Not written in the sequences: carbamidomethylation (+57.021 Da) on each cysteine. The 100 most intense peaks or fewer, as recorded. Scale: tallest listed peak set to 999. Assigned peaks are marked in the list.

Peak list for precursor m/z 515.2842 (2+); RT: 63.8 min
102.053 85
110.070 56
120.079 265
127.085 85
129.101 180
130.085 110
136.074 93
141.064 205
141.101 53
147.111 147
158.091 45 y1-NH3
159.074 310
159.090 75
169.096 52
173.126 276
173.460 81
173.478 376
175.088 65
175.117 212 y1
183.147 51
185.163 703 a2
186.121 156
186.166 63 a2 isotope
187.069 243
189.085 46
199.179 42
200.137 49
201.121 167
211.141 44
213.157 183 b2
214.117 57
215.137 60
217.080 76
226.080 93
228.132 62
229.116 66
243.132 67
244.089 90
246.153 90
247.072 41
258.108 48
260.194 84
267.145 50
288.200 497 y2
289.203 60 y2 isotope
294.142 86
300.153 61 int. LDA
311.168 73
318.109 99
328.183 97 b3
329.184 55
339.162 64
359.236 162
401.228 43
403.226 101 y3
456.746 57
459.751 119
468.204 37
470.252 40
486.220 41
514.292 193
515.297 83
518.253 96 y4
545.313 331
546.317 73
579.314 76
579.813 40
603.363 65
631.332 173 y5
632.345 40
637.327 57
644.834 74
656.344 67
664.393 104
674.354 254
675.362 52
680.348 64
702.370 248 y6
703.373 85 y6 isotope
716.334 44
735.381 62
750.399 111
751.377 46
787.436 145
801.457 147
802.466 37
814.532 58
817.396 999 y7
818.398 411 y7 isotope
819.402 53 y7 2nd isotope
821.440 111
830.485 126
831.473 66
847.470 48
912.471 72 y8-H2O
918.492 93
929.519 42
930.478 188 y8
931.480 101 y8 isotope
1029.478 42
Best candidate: VLDALDDIR
P(correct): 99%
Not ruled out: none close
PTMs: none
Elemental formula: C44H76N12O16
Calculated mass: 1028.5502 Da
Error: +3.5 ppm
Explained intensity: 36%
Backbone bonds with an ion: 8 of 8
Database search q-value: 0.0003
Neutral mass: 1028.554 Da
Residues whose order the peaks leave open: none

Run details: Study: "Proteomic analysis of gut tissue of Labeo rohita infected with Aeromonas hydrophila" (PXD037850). The sample was prepared from Labeo rohita. Recorded for this sample: material: intestine tissue; treatment: vehicle (PBS injection); time: 48 hours post infection. For digestion, trypsin was used. The instrument was Orbitrap Fusion, and the fragmentation method was HCD.